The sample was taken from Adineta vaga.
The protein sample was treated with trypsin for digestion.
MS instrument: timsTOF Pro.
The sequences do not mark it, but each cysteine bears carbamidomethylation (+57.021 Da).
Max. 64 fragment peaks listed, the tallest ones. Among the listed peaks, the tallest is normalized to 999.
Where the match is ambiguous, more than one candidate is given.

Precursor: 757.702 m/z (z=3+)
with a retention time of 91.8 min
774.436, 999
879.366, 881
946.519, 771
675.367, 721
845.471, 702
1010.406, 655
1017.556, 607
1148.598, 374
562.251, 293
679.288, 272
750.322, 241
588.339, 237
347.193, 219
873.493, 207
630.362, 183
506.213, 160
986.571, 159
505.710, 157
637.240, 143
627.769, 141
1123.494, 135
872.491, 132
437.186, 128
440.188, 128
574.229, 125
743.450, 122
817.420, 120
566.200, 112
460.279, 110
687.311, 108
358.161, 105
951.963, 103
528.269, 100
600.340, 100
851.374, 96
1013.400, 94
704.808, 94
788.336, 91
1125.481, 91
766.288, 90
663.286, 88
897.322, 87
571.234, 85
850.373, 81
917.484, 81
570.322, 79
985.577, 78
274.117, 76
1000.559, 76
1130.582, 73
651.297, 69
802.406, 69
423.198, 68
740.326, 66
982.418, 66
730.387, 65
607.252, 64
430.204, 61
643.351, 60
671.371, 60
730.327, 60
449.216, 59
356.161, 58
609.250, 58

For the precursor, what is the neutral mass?
2270.084 Da, from (m/z − 1.00728) × 3.

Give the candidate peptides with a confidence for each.
ICYGGGAAEMLMATAVSQLAEK - 0.99

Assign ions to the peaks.
| m/z | ion |
|---|---|
| 347.193 | y3 |
| 460.279 | y4 |
| 588.339 | y5 |
| 675.367 | y6 |
| 774.436 | y7 |
| 845.471 | y8 |
| 946.519 | y9 |
| 1017.556 | y10 |
| 1148.598 | y11 |
| 437.186 | b3 |
| 679.288 | b7 |
| 750.322 | b8 |
| 879.366 | b9 |
| 1010.406 | b10 |
| 1123.494 | b11 |
| 570.322 | y5-H2O |
| 1130.582 | y11-H2O |
| 851.374 | a9 |
| 982.418 | a10 |